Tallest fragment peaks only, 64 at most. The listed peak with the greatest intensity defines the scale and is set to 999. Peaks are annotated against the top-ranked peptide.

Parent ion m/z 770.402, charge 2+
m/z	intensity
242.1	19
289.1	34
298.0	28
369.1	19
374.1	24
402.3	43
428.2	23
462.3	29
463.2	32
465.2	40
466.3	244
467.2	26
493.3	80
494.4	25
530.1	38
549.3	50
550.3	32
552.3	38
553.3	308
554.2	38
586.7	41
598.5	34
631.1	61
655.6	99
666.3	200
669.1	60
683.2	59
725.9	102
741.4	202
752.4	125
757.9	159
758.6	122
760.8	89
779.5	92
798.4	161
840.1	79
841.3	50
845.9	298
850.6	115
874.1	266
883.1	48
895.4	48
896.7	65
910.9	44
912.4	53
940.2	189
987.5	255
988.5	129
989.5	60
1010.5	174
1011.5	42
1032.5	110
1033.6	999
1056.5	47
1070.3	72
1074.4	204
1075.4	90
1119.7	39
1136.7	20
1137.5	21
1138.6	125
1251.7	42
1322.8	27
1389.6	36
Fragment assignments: [(369.1, "y3 +AFK(+4)"), (466.3, "y4 +P"), (553.3, "y5 +S"), (666.3, "y6 +L"), (779.5, "y7 +I"), (850.6, "y8 +A"), (1010.5, "y9 +C(cam)"), (1138.6, "y10 +Q"), (1251.7, "y11 +L"), (1322.8, "y12 +A"), (289.1, "b3 +GC(cam)A"), (402.3, "b4 +L"), (530.1, "b5 +Q"), (987.5, "b9"), (1074.4, "b10 +S"), (1389.6, "b13 +PAF"), (1056.5, "b10-H2O"), (374.1, "a4"), (467.2, "y4 iso1"), (554.2, "y5 iso1"), (988.5, "b9 iso1"), (1011.5, "y9 iso1"), (1075.4, "b10 iso1")]
Peptide: GC(cam)ALQC(cam)AILSPAFK(+4)
Assignment confidence: secure
PTMs: carbamidomethylation on C2, carbamidomethylation on C6 and a SILAC label on K14; Formula: C67H106[2H]4N18O19S2; Share of listed intensity explained: 36%; Bonds covered: 11 of 13; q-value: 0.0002; Precursor neutral mass: 1538.789 Da; Residues whose order the peaks leave open: G1-C2, A12-F13

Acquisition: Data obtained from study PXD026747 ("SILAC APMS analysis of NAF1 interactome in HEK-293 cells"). Derived from Homo sapiens. Sample details: strain: Flp-In T-REx 293; material: cells; time: 3 h induction. Protease used: trypsin. Measurements were performed with LTQ Orbitrap Elite as the instrument. Fragments were measured at unit resolution, so match them within 0.5 m/z.